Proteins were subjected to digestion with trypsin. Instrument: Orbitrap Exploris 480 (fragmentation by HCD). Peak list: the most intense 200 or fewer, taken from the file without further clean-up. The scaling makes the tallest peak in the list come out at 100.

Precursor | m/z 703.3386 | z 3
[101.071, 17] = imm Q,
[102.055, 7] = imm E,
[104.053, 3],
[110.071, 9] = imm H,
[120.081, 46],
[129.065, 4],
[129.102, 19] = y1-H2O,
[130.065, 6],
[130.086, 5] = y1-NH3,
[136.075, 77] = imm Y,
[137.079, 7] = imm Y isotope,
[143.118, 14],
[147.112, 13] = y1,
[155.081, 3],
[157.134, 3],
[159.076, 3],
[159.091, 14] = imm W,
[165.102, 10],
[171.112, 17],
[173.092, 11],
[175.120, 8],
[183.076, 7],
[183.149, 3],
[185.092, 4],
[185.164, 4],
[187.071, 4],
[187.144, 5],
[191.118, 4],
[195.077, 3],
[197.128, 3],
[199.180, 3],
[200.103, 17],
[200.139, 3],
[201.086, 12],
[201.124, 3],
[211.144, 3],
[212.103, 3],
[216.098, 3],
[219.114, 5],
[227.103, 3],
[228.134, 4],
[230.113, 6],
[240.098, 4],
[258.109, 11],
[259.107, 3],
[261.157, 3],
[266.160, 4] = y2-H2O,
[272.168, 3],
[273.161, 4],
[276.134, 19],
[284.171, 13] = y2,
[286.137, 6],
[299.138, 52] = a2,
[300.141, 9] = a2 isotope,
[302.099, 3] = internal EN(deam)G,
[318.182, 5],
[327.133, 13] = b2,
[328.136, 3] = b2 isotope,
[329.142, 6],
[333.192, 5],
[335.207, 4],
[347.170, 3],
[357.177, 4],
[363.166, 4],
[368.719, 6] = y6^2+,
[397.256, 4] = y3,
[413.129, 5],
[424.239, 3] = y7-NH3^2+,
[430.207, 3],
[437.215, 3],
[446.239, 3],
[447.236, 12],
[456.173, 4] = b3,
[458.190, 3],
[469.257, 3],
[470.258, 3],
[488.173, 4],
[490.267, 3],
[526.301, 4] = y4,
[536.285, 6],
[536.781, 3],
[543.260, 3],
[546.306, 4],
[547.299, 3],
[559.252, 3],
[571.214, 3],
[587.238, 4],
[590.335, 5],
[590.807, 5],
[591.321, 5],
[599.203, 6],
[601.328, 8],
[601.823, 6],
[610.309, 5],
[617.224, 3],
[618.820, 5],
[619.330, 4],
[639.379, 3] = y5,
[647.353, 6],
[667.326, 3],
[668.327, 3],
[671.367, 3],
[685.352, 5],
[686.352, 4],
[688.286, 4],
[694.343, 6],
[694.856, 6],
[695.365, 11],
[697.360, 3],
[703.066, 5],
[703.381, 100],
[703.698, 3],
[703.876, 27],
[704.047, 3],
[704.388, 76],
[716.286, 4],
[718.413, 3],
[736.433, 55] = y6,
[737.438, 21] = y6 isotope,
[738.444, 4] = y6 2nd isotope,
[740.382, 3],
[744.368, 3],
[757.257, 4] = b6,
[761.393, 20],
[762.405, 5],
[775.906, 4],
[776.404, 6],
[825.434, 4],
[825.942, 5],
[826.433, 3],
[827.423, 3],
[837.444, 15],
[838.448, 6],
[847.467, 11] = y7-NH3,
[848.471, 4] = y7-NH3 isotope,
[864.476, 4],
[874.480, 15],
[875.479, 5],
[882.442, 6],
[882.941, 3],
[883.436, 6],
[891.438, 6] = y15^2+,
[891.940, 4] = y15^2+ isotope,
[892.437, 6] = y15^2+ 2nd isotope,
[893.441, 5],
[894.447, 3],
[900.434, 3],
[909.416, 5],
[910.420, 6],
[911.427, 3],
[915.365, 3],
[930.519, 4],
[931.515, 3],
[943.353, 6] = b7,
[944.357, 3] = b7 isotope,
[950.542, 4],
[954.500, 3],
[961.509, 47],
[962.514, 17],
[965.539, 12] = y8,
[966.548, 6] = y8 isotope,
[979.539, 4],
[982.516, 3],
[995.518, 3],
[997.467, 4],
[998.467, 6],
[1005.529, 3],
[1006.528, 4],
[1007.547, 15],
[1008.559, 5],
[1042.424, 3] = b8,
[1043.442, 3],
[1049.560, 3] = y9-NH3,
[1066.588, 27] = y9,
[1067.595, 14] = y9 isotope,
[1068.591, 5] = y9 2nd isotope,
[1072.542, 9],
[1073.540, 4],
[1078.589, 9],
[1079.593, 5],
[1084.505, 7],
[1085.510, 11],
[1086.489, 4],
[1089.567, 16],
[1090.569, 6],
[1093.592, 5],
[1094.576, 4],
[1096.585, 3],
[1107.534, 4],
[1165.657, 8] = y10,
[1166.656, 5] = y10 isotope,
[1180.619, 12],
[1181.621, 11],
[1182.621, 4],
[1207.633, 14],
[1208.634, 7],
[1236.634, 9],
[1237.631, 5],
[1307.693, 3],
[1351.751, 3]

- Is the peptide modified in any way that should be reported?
  Affirmative: deamidation on N4.

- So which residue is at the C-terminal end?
  Lysine (K)

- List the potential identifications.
  YYEN(deam)GEWVTTQPLEIHK [high]

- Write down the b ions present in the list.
  b2, b3, b6, b7 and b8.

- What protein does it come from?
  Saccharopine dehydrogenase family protein (DW712_03710, A0A414LIG6, Bacteroides intestinalis), residues 195 to 211; number of other genes with the same peptide: 2.